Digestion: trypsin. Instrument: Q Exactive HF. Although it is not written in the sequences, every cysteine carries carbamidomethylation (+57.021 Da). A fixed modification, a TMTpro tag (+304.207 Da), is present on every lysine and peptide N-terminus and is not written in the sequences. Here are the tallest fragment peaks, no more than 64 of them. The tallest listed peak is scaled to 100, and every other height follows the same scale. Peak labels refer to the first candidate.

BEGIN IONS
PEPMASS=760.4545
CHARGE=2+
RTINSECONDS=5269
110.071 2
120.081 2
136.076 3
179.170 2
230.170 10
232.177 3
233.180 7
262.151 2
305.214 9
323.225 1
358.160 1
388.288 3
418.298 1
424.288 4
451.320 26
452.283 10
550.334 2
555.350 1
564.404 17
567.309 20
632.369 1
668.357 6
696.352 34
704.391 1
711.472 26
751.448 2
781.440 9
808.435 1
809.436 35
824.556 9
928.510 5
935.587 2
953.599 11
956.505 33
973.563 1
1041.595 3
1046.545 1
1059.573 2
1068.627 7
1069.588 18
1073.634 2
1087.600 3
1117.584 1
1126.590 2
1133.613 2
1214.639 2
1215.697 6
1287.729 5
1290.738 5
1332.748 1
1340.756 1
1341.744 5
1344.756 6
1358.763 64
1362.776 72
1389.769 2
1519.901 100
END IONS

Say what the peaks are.
y1 at 451.320, y2 at 564.404, y3 at 711.472, y4 at 824.556, y5 at 953.599, y6 at 1068.627, b1 at 452.283, b2 at 567.309, b3 at 696.352, b4 at 809.436, b5 at 956.505, b6 at 1069.588, y5-18 at 935.587, a1 at 424.288, a3 at 668.357, a4 at 781.440, a5 at 928.510, a6 at 1041.595, precursor-18(2+) at 751.448, precursor at 1519.901, int DEI at 358.160, imm(F) at 120.081, intact tag at 305.214

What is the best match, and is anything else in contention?
FDEIFLK (prob. 99%)